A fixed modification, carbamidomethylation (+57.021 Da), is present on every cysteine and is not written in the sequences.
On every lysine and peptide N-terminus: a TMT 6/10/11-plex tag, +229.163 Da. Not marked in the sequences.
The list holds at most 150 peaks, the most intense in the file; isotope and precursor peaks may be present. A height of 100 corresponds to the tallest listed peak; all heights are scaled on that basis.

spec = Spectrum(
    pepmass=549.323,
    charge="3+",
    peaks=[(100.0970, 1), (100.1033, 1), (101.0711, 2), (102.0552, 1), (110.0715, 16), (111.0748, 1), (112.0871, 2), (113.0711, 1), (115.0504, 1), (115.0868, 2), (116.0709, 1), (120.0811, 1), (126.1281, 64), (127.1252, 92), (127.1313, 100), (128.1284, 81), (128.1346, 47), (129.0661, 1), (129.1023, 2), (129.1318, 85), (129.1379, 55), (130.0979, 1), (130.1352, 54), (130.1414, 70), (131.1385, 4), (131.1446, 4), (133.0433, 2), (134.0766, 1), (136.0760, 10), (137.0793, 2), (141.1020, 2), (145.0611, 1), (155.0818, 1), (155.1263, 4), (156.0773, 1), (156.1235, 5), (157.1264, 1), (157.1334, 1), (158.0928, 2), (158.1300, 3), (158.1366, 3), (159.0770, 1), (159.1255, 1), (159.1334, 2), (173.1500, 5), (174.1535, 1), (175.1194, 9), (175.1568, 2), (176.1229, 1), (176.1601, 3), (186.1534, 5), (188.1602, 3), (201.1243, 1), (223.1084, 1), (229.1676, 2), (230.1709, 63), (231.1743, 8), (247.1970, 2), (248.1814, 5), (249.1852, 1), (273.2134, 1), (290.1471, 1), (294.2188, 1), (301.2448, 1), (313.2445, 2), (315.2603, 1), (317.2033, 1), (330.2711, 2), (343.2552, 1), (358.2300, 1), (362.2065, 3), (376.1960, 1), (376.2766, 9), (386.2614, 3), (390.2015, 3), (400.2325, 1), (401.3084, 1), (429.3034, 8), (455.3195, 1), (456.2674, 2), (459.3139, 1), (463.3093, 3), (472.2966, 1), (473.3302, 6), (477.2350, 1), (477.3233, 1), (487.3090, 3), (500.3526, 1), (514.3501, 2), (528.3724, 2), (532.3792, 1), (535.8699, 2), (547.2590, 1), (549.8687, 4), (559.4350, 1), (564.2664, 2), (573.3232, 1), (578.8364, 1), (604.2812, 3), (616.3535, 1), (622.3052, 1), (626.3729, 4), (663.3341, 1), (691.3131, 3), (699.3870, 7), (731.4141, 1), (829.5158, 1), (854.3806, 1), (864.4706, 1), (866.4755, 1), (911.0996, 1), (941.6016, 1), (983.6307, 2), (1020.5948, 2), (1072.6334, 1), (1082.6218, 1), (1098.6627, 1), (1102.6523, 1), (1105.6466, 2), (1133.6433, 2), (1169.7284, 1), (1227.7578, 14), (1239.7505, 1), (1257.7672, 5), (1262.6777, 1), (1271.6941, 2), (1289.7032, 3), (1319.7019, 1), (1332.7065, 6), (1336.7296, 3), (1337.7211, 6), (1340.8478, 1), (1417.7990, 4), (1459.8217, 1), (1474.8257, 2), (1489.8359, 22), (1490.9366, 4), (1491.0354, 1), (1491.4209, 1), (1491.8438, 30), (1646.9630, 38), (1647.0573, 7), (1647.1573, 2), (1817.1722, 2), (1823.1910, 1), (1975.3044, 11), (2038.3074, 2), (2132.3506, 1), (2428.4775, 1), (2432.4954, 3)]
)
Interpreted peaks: 376.28 -> y1, 463.31 -> y2, 626.37 -> y3, 983.63 -> y4, 1169.73 -> y6, 390.20 -> b1, 477.24 -> b2, 564.27 -> b3, 663.33 -> b4, 1020.59 -> b5, 362.21 -> a1, 133.04 -> imm. C(cam), 136.08 -> imm. Y, 230.17 -> whole tag, 126.13 -> reporter ion, 127.13 -> reporter ion, 127.13 -> reporter ion, 128.13 -> reporter ion, 128.13 -> reporter ion, 129.13 -> reporter ion, 129.14 -> reporter ion, 130.14 -> reporter ion, 130.14 -> reporter ion, 131.14 -> reporter ion, 131.14 -> reporter ion, 137.08 -> imm. Y M+1, 231.17 -> whole tag M+1
ID: CSSVKYSK
Probability correct: 90%
Chemical formula: C64[13C]12H127N14[15N]3O20S | Theoretical neutral mass: 1644.9478 Da | Bond coverage: 7 of 7 | Measured neutral mass: 1644.947 Da

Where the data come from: The sample was taken from Homo sapiens. Sample conditions: strain: iPSC line with NKX2-1 GFP and SFTPC tdTomato reporters; material: iPSC-derived alveolar epithelial type 2 cells; genotype: doxycycline-inducible KRAS G12D in AAVS1; extract: whole proteome; tmt mix: doxycycline vs vehicle. Proteins were subjected to digestion with trypsin. Instrument used: Q Exactive HF-X. Fragments with a clear isotope pattern were recalculated as singly charged ions.